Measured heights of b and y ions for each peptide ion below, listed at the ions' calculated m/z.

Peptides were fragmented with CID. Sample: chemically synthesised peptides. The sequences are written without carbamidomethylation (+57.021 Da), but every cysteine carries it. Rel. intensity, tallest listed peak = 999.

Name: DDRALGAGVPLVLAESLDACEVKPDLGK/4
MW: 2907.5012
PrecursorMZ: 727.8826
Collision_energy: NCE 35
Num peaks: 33
428.220 100 b9²⁺
476.746 10 b10²⁺
533.288 20 b11²⁺
558.790 20 y10²⁺
582.822 60 b12²⁺
615.320 10 y17³⁺
616.303 30 y11²⁺
639.364 100 b13²⁺
653.015 20 y18³⁺
657.393 20 y6
672.845 90 y12²⁺
674.883 110 b14²⁺
685.366 999 y19³⁺
699.342 30 b7
716.361 90 y13²⁺
756.363 70 b8
761.075 10 y22³⁺
780.882 170 y14²⁺
782.920 50 b16²⁺
816.401 220 y15²⁺
817.777 70 y24³⁺
839.462 20 b17²⁺
841.456 10 y25³⁺
855.432 280 b9
864.771 10 b25³⁺
872.943 150 y16²⁺
893.490 10 y26³⁺
896.976 10 b18²⁺
922.477 60 y17²⁺
932.494 10 b19²⁺
979.019 20 y18²⁺
1027.546 460 y19²⁺
1065.569 10 b11

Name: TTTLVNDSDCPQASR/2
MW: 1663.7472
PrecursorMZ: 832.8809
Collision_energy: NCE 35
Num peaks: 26
262.151 80 y2
304.150 10 b3
333.188 80 y3
417.234 80 b4
461.247 20 y4
516.303 150 b5
558.299 659 y5
575.233 20 y10²⁺
624.767 30 y11²⁺
630.346 50 b6
681.309 100 y12²⁺
718.330 380 y6
731.833 250 y13²⁺
745.373 120 b7
782.357 10 y14²⁺
920.389 310 y8
947.432 130 b9
1035.416 290 y9
1107.462 190 b10
1149.459 999 y10
1248.527 300 y11
1332.574 80 b12
1361.611 50 y12
1403.611 100 b13
1462.659 10 y13
1490.643 40 b14

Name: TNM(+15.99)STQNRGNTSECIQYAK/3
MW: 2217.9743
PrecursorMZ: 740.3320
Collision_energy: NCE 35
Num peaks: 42
216.098 20 b2
363.133 40 b3
381.213 80 y3
391.697 20 y6²⁺
450.165 30 b4
456.218 10 y7²⁺
475.211 10 b8²⁺
499.734 20 y8²⁺
503.722 20 b9²⁺
509.272 80 y4
550.258 40 y9²⁺
551.213 40 b5
560.744 80 b10²⁺
607.280 50 y10²⁺
611.267 100 b11²⁺
622.356 50 y5
635.790 20 y11²⁺
654.784 60 b12²⁺
679.272 30 b6
713.841 260 y12²⁺
719.305 300 b13²⁺
770.862 90 y13²⁺
782.387 160 y6
793.315 10 b7
799.320 40 b14²⁺
834.892 220 y14²⁺
855.862 40 b15²⁺
885.415 120 y15²⁺
911.429 280 y7
919.891 210 b16²⁺
928.931 999 y16²⁺
949.416 40 b8
998.461 220 y8
1001.423 20 b17²⁺
1002.449 929 y17²⁺
1006.437 20 b9
1036.942 30 b18²⁺
1059.471 20 y18²⁺
1099.509 90 y9
1120.480 20 b10
1213.552 10 y10
1270.573 50 y11

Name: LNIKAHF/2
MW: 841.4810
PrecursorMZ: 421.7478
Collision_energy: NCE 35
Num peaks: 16
166.086 220 y1
228.134 749 b2
235.160 20 b4²⁺
270.679 20 b5²⁺
303.145 100 y2
308.184 60 y5²⁺
339.208 559 b6²⁺
341.218 140 b3
365.206 979 y6²⁺
374.182 200 y3
469.313 20 b4
502.277 599 y4
540.350 40 b5
615.361 999 y5
677.409 470 b6
729.404 160 y6

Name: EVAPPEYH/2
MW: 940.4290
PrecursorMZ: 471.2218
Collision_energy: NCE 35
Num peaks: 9
229.118 50 b2
300.155 70 b3
319.140 60 y2
321.648 999 y5²⁺
357.166 230 y6²⁺
448.183 30 y3
545.235 210 y4
642.288 390 y5
713.325 140 y6

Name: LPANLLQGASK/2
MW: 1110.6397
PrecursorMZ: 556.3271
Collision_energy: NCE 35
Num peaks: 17
211.144 30 b2
234.145 30 y2
282.181 20 b3
362.203 70 y4
396.224 60 b4
451.259 20 y9²⁺
490.262 120 y5
499.785 999 y10²⁺
509.308 80 b5
603.346 230 y6
622.392 30 b6
716.430 100 y7
750.451 30 b7
830.473 140 y8
878.509 30 b9
901.510 240 y9
998.563 60 y10

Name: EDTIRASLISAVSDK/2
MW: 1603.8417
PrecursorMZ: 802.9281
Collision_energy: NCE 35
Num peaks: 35
262.140 50 y2
346.124 10 b3
349.172 170 y3
443.735 20 b8²⁺
448.240 50 y4
460.258 20 y9²⁺
500.277 30 b9²⁺
519.277 70 y5
543.793 30 b10²⁺
573.828 30 y11²⁺
579.312 20 b11²⁺
606.309 240 y6
615.310 80 b5
628.846 30 b12²⁺
630.370 40 y12²⁺
672.362 140 b13²⁺
680.893 999 y13²⁺
686.347 90 b6
719.393 150 y7
729.875 180 b14²⁺
738.407 370 y14²⁺
773.379 140 b7
832.477 40 y8
886.463 110 b8
919.509 70 y9
990.547 60 y10
999.547 310 b9
1086.579 120 b10
1146.648 30 y11
1157.616 220 b11
1256.684 330 b12
1343.717 110 b13
1360.779 20 y13
1458.743 260 b14
1475.806 10 y14

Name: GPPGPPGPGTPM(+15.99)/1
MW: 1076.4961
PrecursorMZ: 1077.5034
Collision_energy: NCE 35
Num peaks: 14
406.208 70 b5
503.261 40 b6
518.228 80 y5
560.283 280 b7
575.249 60 y6
657.336 80 b8
672.302 140 y7
714.357 390 b9
769.355 789 y8
815.405 999 b10
826.376 120 y9
912.457 90 b11
923.429 629 y10
1020.482 100 y11

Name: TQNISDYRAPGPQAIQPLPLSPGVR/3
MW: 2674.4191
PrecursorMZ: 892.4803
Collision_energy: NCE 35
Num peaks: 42
344.156 30 b3
363.219 20 y7²⁺
428.262 40 y4
457.241 50 b4
468.287 40 y9²⁺
515.294 40 y5
532.317 40 y10²⁺
624.377 20 y12²⁺
628.378 20 y6
659.299 30 b6
714.847 60 b13²⁺
725.430 280 y7
736.933 60 y14²⁺
750.365 270 b14²⁺
765.444 10 y15²⁺
806.908 529 b15²⁺
813.970 380 y16²⁺
822.363 20 b7
838.515 40 y8
849.489 120 y17²⁺
870.937 979 b16²⁺
919.463 40 b17²⁺
927.539 80 y18²⁺
935.567 999 y9
976.005 230 b18²⁺
978.464 70 b8
1009.071 160 y19²⁺
1049.501 230 b9
1063.626 310 y10
1066.584 90 y20²⁺
1081.074 40 b20²⁺
1110.100 430 y21²⁺
1124.590 60 b21²⁺
1146.554 20 b10
1166.642 70 y22²⁺
1176.710 50 y11
1203.575 20 b11
1223.664 250 y23²⁺
1247.747 20 y12
1428.687 10 b13
1612.808 40 b15
1740.866 20 b16